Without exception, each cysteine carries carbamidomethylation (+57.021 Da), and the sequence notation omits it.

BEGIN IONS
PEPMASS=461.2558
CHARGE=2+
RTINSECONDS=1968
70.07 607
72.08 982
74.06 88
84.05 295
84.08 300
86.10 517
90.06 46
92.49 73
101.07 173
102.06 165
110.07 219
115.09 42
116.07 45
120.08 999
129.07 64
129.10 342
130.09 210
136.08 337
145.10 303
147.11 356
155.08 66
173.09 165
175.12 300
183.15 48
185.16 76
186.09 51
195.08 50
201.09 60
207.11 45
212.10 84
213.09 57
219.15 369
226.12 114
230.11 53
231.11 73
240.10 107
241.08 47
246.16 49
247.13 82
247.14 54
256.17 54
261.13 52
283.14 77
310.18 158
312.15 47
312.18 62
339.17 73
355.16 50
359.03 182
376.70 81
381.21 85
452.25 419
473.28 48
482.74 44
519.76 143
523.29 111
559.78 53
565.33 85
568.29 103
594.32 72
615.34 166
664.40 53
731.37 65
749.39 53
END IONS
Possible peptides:
- QEVIAAYK: very strong, 99%
Formula: C42H68N10O13 | Calculated monoisotopic mass: 920.4967 Da | Bond coverage: 6 of 7 | Protein's organism: Sparus aurata | Precursor neutral mass: 920.497 Da | Residues the ladder does not order: Q1-E2
Ion assignments: 147.11 = y1, 310.18 = y2, 381.21 = y3, 452.25 = y4, 565.33 = y5, 664.40 = y6, 129.10 = y1-H2O, 130.09 = y1-NH3, 240.10 = b2-H2O, 241.08 = b2-NH3, 339.17 = b3-H2O, 523.29 = b5-H2O, 594.32 = b6-H2O, 101.07 = a1, 230.11 = a2, 256.17 = int(IAA), 72.08 = imm. V, 84.05 = imm. E-H2O, 84.08 = imm. K-NH3, 86.10 = imm. L/I, 102.06 = imm. E, 136.08 = imm. Y

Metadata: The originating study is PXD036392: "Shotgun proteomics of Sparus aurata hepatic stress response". Sample species: Sparus aurata. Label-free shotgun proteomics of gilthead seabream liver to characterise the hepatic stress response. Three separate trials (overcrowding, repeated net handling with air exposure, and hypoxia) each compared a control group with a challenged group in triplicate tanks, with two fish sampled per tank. Conditions of this sample: material: liver; trial: overcrowding; time: 54 days. Protein digestion was performed with trypsin. Instrument used: Q Exactive.